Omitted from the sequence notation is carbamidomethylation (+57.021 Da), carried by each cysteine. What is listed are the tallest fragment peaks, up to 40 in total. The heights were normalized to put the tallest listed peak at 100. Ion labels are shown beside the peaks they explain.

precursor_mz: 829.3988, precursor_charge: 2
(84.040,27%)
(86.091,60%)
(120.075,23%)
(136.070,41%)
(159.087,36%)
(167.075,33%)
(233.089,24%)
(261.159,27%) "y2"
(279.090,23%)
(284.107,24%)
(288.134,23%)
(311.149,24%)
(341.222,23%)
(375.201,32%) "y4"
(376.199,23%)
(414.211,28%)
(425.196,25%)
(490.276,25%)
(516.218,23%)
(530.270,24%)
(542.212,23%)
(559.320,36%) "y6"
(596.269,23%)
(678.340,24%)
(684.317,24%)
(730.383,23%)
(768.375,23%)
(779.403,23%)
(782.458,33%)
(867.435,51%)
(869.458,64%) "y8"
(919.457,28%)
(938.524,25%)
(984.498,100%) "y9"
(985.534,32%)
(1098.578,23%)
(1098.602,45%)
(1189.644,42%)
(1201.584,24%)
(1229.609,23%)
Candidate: EMNWLDYFALGGNK (confidence 0.90)
Error: +13.5 ppm
Backbone bonds with an ion: 5 of 13
Protein match: Borealin (CDCA8, Q53HL2)
Position in protein: 67-80

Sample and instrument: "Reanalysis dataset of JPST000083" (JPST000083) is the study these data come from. Source species: Homo sapiens. Deep proteome profiling of a human induced pluripotent stem cell line by single-shot LC-MS/MS on a two-meter monolithic silica C18 capillary column without prefractionation. there are no experimental groups. Digestion enzyme: trypsin. Acquired on TripleTOF 5600.